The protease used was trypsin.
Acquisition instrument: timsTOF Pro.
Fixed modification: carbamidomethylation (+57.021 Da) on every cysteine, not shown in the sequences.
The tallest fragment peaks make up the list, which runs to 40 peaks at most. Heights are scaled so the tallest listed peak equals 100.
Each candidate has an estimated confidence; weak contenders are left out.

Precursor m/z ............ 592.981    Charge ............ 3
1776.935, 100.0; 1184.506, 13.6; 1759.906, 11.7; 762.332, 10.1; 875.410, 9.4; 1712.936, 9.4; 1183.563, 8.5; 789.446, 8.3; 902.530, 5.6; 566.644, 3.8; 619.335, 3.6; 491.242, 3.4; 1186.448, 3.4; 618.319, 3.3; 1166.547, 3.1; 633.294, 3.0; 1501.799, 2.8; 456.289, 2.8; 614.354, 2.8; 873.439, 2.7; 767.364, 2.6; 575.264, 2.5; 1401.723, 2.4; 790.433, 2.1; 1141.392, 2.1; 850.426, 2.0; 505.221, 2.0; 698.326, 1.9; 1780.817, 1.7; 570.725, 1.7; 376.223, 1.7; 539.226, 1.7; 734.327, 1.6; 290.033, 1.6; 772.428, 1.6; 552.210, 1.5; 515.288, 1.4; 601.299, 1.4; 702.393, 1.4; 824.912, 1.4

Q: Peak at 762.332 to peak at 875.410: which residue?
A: The two peaks differ by 113.078; this matches leucine or isoleucine (L/I), residue mass 113.084.

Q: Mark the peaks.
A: 376.223 y3, 491.242 y4, 619.335 y5, 633.294 b5, 762.332 b6, 772.428 y7-NH3, 789.446 y7, 824.912 y14^2+, 875.410 b7, 902.530 y8, 1401.723 b12, 1501.799 y13, 1776.935 precursor

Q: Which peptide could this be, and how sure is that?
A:
1. KM[+15.9949]EEVEIIGIKDTQK - 99%

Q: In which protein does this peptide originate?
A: Elongation factor Tu (tuf, B2UQY9), residues 239 to 253.

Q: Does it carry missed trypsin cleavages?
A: Cleavage was missed after K1 and K11, for a total of 2.